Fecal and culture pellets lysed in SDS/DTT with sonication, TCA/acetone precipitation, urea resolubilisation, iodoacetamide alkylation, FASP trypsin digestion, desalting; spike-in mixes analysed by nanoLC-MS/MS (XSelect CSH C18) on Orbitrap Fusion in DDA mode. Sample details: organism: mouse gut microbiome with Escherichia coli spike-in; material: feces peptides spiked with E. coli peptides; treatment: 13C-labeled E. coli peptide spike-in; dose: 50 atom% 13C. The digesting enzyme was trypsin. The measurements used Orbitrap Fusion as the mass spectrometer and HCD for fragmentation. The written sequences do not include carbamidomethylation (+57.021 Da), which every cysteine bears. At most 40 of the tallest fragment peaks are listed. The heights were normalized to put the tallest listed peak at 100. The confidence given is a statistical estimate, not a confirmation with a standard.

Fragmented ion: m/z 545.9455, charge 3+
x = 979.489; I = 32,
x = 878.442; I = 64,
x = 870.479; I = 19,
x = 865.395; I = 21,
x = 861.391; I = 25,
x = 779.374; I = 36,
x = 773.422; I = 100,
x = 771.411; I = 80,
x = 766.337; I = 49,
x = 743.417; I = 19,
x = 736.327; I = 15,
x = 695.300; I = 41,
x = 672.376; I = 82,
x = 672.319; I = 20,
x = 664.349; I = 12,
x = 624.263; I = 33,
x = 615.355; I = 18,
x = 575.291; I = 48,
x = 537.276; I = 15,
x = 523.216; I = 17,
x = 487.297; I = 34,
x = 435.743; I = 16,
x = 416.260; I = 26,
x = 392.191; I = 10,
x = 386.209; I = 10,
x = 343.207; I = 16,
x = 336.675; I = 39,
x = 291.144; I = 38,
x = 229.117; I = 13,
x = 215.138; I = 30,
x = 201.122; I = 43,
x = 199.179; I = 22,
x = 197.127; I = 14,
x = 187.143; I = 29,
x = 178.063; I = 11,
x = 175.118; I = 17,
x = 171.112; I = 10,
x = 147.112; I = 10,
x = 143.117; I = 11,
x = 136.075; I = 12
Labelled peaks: 771.411 (b7+), 766.337 (y7+), 575.291 (b5+), 695.300 (y6+), 336.675 (b6++), 624.263 (y5+), 672.319 (b13-NH3++), 870.479 (b8+), 743.417 (a7+), 523.216 (y4+), 435.743 (b8++), 136.075 (Imm-Y), 386.209 (b7++), 147.112 (y1+)
Best candidate: YRPSAPVVAATSCEK 0.99
Modified residues: only the fixed ones
Chemical formula: C70H114N20O23S
Mass error: +3.7 ppm
Explained intensity: 36%
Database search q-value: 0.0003
Precursor neutral mass: 1634.815 Da